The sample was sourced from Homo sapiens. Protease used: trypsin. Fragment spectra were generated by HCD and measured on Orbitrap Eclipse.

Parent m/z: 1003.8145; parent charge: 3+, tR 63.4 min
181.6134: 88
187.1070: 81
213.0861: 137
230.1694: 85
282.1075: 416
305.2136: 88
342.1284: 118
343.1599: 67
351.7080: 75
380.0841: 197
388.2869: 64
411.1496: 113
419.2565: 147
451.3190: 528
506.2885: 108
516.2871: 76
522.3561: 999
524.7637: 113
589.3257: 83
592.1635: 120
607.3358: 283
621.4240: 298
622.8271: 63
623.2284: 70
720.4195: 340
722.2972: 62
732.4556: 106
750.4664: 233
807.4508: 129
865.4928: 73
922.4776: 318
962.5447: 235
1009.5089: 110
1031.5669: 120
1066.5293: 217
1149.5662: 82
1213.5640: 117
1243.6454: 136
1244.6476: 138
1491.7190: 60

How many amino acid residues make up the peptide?
The peptide has 22 residues.

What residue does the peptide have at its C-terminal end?
K, that is, lysine.

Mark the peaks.
  451.3190 y1
  522.3561 y2
  621.4240 y3
  750.4664 y4
  865.4928 y5
  962.5447 y6
  419.2565 b1
  506.2885 b2
  607.3358 b3
  720.4195 b4
  807.4508 b5
  922.4776 b6
  1009.5089 b7
  1066.5293 b8
  1213.5640 b9
  732.4556 y4-H2O
  1031.5669 y7-H3PO4
  516.2871 y7-H3PO4^2
  1243.6454 y9-H3PO4
  589.3257 b3-H2O
  1149.5662 b9-CH4SO
  1491.7190 b12-CH4SO
  213.0861 internal PD
  342.1284 internal PDE
  343.1599 internal IDN
  380.0841 internal PDS(ph)
  592.1635 internal PDS(ph)PD
  305.2136 whole tag
  1244.6476 y9-H3PO4 isotope

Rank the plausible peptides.
(tmtpro)-NSTLSDSGM(ox)IDNLPDS(ph)PDEVAK(tmtpro), 99%

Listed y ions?
y1, y2, y3, y4, y5 and y6.

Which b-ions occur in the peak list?
b1, b2, b3, b4, b5, b6, b7, b8 and b9.

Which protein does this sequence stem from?
SH3 domain-binding protein 4 (SH3BP4, Q9P0V3), residues 116 to 137.

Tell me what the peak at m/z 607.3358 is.
It is b3 at m/z 607.3358: the first 3 residues (NST), charge 1+.